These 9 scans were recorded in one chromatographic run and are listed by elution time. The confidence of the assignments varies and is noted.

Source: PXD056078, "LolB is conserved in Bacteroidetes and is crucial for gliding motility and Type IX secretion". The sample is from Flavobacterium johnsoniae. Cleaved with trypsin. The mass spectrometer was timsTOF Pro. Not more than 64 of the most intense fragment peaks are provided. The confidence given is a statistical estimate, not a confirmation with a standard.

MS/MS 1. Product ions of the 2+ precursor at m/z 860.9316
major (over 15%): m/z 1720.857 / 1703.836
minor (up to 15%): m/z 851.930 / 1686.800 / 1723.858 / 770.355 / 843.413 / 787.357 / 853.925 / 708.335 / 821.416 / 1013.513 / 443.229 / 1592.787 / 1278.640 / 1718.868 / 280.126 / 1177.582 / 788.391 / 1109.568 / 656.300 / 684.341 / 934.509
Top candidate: QK(cam)ETQDLLNSC(cam)TVK
Chance of being right: 35%
Lower-ranked matches: something unlisted (65%)
Marked peaks: 443.229: b3; 708.335: y6; 787.357: b6; 788.391: y13-NH3(2+); 821.416: y7; 851.930: prec-H2O(2+); 934.509: y8; 1013.513: b8; 1109.568: b9-H2O; 1177.582: y10; 1278.640: y11; 1592.787: y13; 1720.857: prec

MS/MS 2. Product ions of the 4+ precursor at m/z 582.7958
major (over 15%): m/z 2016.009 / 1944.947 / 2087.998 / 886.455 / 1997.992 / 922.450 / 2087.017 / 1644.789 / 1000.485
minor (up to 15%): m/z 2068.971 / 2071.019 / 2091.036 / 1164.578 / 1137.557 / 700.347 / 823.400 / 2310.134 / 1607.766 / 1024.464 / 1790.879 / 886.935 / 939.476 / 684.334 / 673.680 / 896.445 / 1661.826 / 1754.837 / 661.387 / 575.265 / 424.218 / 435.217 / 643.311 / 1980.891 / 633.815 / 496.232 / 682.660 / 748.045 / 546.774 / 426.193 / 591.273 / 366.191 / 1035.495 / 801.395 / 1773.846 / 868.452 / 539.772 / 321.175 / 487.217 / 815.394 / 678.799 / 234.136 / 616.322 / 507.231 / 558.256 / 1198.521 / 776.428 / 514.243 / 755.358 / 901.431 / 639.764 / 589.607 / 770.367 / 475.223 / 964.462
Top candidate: no confident match

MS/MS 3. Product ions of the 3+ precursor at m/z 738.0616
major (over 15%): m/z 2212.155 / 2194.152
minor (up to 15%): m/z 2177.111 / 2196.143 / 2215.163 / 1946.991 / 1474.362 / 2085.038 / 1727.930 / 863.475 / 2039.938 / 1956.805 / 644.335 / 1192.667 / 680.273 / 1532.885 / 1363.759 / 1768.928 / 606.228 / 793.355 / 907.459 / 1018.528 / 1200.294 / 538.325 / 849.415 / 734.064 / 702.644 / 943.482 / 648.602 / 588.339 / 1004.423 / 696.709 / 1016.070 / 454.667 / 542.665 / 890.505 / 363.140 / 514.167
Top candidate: QH(cam)NQDLINSSKDLTVLTTK
Chance of being right: 20%
Lower-ranked matches: QHNQD(cam)LINSSKDLTVLTTK (5%); something unlisted (75%)
Too few site-determining ions to place the modification firmly.
Marked peaks, assuming the first: 680.273: b5; 793.355: b6; 890.505: y8; 1192.667: y11; 1532.885: y14; 1946.991: b17-H2O; 2212.155: prec

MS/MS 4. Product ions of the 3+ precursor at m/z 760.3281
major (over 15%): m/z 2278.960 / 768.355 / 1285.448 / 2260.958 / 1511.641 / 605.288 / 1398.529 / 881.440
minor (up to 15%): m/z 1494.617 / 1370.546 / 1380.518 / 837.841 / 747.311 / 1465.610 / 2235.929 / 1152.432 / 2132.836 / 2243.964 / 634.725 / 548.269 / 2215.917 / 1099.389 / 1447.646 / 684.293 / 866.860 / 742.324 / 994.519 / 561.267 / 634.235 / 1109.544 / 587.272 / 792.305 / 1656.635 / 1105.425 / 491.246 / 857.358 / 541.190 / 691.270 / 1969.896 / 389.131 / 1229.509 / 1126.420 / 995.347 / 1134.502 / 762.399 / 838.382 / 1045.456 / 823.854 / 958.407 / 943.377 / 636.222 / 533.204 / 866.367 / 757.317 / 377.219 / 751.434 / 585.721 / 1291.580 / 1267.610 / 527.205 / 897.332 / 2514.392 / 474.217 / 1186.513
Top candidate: LDHSEGSFDSADLIYGGDTQK plus an aluminium ion in place of three protons (+23.958 Da), site not determined
Chance of being right: 90%
From protein: RagB/SusD domain protein (Fjoh_0404, A5FMX2)
Residues: 189-209
Marked peaks: 389.131: DSAD internal; 474.217: y4-NH3; 491.246: y4; 541.190: b10-H2O(2+); 548.269: y5; 585.721: b11(2+); 587.272: y6-H2O; 605.288: y6; 634.235: b12-H2O(2+); 684.293: y19(3+); 747.311: b14-H2O(2+); 768.355: y7; 837.841: b15(2+); 857.358: b16-H2O(2+); 866.367: b16(2+); 881.440: y8; 897.332: b8; 943.377: b18-H2O(2+); 994.519: y9; 1099.389: b10; 1109.544: y10; 1152.432: b11-H2O; 1267.610: y12; 1285.448: b12; 1370.546: a13; 1380.518: b13-H2O; 1398.529: b13; 1511.641: b14; 2132.836: b20; 2278.960: prec

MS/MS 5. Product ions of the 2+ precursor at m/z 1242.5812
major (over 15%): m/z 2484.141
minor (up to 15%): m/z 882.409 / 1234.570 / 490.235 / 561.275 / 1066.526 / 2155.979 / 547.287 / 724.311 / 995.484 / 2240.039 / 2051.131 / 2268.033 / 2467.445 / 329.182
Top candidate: TNIFADDNVSSS(-h2o)NAALGTYASNNR
Chance of being right: 10%
Lower-ranked matches: TNIFADDNVS(-h2o)SSNAALGTYASNNR (10%); TNIFADDNVSS(-h2o)SNAALGTYASNNR (10%); TNIFAD(-h2o)DNVSSSNAALGTYASNNR (5%); something unlisted (65%)
Too few site-determining ions to place the modification firmly.
Marked peaks, assuming the first: 329.182: b3; 490.235: y4; 547.287: b5; 561.275: y5; 882.409: y8; 995.484: y9; 1066.526: y10; 1234.570: y12-NH3; 2155.979: y21; 2484.141: prec

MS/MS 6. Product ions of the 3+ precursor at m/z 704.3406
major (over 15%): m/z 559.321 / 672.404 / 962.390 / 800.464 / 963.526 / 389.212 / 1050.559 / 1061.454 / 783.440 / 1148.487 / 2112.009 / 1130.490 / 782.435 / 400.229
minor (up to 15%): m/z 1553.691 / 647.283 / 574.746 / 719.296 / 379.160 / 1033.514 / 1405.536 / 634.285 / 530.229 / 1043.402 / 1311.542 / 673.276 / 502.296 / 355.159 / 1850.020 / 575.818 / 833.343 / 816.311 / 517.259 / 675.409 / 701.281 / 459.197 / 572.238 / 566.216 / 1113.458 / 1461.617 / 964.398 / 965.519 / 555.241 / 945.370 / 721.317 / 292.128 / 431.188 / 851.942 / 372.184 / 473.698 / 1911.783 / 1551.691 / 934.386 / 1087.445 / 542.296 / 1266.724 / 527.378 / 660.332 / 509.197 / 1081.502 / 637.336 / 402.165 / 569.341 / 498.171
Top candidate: LGDNN(deam)GFGGEVSYQLGLNQK
Chance of being right: 80%
Lower-ranked matches: LGDN(deam)NGFGGEVSYQLGLNQK (15%)
Too few site-determining ions to place the modification firmly.
Marked peaks, assuming the first: 292.128: YQ internal; 372.184: y3-NH3; 379.160: SYQ internal; 389.212: y3; 502.296: y4; 542.296: y5-NH3; 559.321: y5; 672.404: y6; 719.296: b7; 783.440: y7-NH3; 800.464: y7; 816.311: b9-NH3; 833.343: b9; 934.386: a10; 962.390: b10; 963.526: y8; 1050.559: y9; 1061.454: b11; 1148.487: b12; 1311.542: b13

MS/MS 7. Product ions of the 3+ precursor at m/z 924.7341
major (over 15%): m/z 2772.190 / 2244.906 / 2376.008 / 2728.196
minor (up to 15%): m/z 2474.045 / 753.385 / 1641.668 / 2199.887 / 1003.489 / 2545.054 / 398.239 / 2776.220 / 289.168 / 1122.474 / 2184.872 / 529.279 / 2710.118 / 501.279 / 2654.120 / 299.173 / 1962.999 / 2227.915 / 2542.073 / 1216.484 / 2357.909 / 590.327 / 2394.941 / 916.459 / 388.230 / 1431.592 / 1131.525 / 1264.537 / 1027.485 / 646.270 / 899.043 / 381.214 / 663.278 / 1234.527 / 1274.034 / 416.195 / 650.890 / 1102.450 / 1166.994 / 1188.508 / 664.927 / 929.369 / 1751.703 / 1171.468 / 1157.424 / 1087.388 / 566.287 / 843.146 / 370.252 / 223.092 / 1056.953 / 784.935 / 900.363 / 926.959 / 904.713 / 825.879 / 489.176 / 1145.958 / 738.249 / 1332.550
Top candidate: INAVMPDGTAVTTMDAQSYYTTVGGR, carrying an iron(III) ion in place of three protons (+52.911 Da) at an undetermined site
Chance of being right: 40%
Lower-ranked matches: something unlisted (60%)
Marked peaks: 299.173: b3; 381.214: b4-NH3; 388.230: y4; 398.239: b4; 416.195: NAVM internal; 529.279: b5; 590.327: y6; 753.385: y7; 825.879: y15(2+); 916.459: y8; 1003.489: y9; 1122.474: y21(2+); 1131.525: y10; 1264.537: y24-NH3(2+); 1641.668: b16; 1751.703: b17-H2O; 2357.909: y22-NH3; 2474.045: y23; 2545.054: y24; 2772.190: prec

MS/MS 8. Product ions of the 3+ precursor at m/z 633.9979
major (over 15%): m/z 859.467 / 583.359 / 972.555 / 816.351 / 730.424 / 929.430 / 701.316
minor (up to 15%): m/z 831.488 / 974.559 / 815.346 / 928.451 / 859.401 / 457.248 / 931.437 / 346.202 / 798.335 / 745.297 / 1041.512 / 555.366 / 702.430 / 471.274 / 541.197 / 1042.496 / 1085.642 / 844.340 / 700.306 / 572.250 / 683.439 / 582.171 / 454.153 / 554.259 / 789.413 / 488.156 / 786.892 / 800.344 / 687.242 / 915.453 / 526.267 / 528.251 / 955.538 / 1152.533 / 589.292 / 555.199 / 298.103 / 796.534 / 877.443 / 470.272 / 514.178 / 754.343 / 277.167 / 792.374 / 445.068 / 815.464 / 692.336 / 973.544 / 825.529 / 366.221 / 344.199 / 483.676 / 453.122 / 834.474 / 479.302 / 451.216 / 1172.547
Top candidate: RALELFELID(-h2o)ENEAAGK
Chance of being right: 75%
Lower-ranked matches: RALELFELIDE(-h2o)NEAAGK (5%); RALELFELIDENE(-h2o)AAGK (5%)
Too few site-determining ions to place the modification firmly.
From protein: Ferritin (SAMN05444388_109126, A0A1M5S586)
Residues: 145-161
Marked peaks, assuming the first: 346.202: y4; 457.248: y5-H2O; 470.272: b4; 583.359: b5; 589.292: y6; 701.316: y7-NH3; 702.430: a6; 730.424: b6; 798.335: y8-NH3; 815.346: y8; 859.467: b7; 877.443: b16(2+); 928.451: y9; 955.538: b8-NH3; 972.555: b8; 1041.512: y10; 1085.642: b9; 1152.533: y11-H2O

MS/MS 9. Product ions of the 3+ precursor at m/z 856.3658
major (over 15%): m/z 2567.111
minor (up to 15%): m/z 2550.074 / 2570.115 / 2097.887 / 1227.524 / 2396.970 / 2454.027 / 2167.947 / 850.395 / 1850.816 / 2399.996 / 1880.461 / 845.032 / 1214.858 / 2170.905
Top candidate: unidentified